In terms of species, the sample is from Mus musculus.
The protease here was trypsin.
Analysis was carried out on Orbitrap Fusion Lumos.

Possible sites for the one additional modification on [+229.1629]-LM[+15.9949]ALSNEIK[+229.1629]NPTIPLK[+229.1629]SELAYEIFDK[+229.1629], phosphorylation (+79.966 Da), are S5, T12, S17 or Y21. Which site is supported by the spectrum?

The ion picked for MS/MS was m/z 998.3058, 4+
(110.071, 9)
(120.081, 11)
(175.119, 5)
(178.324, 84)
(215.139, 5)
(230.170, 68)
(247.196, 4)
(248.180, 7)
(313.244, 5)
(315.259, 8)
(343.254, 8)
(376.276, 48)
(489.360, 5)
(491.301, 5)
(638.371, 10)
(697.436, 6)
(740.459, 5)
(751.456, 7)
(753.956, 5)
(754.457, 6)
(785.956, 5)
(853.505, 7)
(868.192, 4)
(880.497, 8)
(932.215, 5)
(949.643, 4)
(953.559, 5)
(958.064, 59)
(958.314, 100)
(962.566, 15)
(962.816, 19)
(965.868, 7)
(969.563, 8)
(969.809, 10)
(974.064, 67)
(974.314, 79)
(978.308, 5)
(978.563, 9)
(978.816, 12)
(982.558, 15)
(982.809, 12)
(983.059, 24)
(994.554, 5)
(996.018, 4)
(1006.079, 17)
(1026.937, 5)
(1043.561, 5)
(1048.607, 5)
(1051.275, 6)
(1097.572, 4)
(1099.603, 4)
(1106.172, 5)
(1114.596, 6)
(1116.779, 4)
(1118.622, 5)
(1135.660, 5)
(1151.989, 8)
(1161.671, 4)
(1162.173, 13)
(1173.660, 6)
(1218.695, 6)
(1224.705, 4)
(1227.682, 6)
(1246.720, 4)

It is on S5, making the peptide [+229.1629]-LM[+15.9949]ALS[+79.9663]NEIK[+229.1629]NPTIPLK[+229.1629]SELAYEIFDK[+229.1629]. Evidence: y16^2 at 1161.671 and y17^2 at 1218.695. Fits S5. Does not fit T12. Checked against y13^2 at 1006.079, y16^2 at 1161.671 and y17^2 at 1218.695: S5 fits, no fit for S17. A modification at S5 accounts for y13^2 at 1006.079, y7 at 1114.596 and y8 at 1227.682, whereas one at Y21 does not.

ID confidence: 0.99
Annotated peaks: 120.081: imm F; 230.170: intact tag; 315.259: a1; 343.254: b1; 376.276: y1; 491.301: y2; 638.371: y3; 751.456: y4; 785.956: b10-H3PO4^2; 880.497: y5; 1006.079: y13^2; 1043.561: y6; 1097.572: y7-NH3; 1099.603: b8-H3PO4; 1114.596: y7; 1161.671: y16^2; 1218.695: y17^2; 1227.682: y8